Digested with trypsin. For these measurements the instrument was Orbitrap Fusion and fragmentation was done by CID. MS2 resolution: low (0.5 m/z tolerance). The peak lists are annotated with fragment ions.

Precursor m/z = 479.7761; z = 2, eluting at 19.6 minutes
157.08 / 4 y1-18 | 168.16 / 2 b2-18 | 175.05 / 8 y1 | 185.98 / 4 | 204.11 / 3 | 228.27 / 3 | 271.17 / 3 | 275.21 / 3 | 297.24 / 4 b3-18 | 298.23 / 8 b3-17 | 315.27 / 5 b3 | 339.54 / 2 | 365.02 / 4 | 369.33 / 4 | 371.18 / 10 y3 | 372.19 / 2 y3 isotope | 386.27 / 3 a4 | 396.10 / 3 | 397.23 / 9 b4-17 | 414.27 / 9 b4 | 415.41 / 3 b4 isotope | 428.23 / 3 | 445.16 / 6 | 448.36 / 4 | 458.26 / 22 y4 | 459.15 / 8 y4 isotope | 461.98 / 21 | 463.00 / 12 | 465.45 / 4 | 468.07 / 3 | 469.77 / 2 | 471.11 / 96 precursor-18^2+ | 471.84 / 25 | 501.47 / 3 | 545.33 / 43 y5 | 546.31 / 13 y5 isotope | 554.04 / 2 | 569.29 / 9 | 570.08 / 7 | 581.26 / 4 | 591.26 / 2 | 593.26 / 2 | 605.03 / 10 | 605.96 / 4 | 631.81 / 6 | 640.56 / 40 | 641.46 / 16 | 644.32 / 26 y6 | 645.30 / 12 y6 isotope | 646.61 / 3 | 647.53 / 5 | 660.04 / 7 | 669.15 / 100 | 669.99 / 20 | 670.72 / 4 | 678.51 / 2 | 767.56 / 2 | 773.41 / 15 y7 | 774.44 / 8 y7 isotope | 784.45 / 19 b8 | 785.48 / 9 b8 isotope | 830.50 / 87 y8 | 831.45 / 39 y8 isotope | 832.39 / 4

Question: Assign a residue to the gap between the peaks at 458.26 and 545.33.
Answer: Measured gap 87.07 versus residue mass 87.03: a match to serine (S).

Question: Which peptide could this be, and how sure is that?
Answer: KGEVSSPVR
Confidence: 0.99
Competing matches: n/a